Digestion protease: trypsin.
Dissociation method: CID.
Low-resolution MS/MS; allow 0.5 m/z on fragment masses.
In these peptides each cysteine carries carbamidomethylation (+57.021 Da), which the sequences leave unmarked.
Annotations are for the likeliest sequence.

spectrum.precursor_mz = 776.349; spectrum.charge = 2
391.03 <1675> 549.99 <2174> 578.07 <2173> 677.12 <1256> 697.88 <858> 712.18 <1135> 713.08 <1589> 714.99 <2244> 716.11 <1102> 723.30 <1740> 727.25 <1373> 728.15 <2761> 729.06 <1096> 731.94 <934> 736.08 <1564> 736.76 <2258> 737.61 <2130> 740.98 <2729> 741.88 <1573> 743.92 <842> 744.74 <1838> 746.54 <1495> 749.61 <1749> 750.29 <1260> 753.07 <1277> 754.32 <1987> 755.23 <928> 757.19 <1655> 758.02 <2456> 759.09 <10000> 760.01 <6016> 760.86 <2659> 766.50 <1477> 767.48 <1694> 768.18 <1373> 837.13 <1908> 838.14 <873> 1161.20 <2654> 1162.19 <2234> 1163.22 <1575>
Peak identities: y5 578.07, y6 677.12, y7 837.13, y10 1161.20, b3 391.03, b6 714.99, b6 isotope 716.11, y7 isotope 838.14
Proposed sequence: M(ox)NEPQVCVSTTNR
Conf.: 90%
Modifications: oxidation on M1 | Theoretical neutral mass: 1550.6817 Da | Matched intensity: 17% | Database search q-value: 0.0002 | Measured neutral mass: 1550.683 Da | Order not fixed by the main ion series: M1-E3, P4-V6, S9-R13